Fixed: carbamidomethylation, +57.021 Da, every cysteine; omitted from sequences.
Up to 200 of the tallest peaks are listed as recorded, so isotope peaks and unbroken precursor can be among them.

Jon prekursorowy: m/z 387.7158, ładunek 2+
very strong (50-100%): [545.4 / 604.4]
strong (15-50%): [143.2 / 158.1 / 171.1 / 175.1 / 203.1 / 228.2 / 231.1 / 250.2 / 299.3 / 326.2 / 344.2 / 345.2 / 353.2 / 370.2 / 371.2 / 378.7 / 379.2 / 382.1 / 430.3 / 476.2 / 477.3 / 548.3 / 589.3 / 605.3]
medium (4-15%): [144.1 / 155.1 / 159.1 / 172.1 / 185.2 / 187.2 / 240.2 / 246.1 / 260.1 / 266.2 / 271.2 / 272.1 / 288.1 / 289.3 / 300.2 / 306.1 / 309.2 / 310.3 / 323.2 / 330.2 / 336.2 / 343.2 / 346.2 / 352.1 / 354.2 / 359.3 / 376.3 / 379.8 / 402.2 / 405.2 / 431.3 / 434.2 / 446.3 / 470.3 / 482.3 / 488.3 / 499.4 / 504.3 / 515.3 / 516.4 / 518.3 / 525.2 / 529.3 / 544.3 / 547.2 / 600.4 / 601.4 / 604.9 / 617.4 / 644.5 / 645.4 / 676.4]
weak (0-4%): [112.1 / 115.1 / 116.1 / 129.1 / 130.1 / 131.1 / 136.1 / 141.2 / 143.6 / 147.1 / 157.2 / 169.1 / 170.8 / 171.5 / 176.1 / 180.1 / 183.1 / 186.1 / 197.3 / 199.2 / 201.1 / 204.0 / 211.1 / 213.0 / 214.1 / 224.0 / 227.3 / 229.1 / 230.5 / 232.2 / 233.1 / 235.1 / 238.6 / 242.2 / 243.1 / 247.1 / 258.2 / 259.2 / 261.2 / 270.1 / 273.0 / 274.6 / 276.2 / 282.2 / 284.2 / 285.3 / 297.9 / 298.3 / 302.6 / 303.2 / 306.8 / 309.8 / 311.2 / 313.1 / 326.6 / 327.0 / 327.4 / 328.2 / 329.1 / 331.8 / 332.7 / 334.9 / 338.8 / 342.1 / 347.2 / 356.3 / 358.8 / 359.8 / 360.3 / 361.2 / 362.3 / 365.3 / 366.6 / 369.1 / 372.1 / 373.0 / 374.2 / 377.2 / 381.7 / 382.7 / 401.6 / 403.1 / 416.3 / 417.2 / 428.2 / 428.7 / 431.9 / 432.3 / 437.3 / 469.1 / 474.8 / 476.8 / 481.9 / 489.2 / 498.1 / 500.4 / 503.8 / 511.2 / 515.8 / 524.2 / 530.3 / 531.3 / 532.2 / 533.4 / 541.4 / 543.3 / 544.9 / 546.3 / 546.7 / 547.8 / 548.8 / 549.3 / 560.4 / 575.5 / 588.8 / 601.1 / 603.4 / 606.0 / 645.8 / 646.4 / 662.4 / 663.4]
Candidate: GLGAMVAR
Certainty: 99%
Next best: none in contention
Modifications: none
Molecular formula: C32H59N11O9S
Bond coverage: 6 of 7
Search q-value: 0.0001
Precursor neutral mass: 773.417 Da
Labelled peaks: {"604.4": "y6", "143.2": "a2", "476.2": "y4", "171.1": "b2", "158.1": "y1-NH3", "299.3": "b4", "378.7": "parent-H2O²⁺", "175.1": "y1", "345.2": "y3", "228.2": "b3", "430.3": "b5", "271.2": "a4", "246.1": "y2", "431.3": "b5 isotope", "600.4": "b7"}

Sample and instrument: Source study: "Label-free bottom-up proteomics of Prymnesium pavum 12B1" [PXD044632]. The sample was taken from Prymnesium parvum. Recorded for this sample: strain: 12B1; material: lyophilized cell pellet; extract: tryptic peptides (urea/SDS lysate). Protease used: trypsin. Acquisition: CID on Orbitrap Fusion. MS2 resolution: low (0.5 m/z tolerance).